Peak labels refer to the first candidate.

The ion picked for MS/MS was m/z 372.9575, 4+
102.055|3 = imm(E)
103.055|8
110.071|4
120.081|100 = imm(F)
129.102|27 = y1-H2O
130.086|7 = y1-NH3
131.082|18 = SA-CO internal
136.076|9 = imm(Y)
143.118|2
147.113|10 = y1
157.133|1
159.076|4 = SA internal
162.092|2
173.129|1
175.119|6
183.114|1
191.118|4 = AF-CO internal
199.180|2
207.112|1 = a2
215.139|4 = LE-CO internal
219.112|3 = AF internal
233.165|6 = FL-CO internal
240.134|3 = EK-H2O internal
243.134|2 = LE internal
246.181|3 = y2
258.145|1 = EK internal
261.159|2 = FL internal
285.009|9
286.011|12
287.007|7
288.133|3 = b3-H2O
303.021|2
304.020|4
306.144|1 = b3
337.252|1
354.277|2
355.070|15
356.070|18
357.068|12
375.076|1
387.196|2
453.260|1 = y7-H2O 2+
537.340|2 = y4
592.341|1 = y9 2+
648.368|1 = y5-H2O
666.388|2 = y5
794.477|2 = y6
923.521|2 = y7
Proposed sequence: FSAFLEKEYKVK
Reliability: confident
Mods: none; Mass error: -1.0 ppm; Share of listed intensity explained: 66%; Protein's organism: Homo sapiens; Precursor neutral mass: 1487.801 Da; Order taken from the database: F1-A3, F4-L5, Y9-K10

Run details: The origin of the sample is Homo sapiens. Enzyme used for proteolysis: trypsin. Acquired with HCD fragmentation.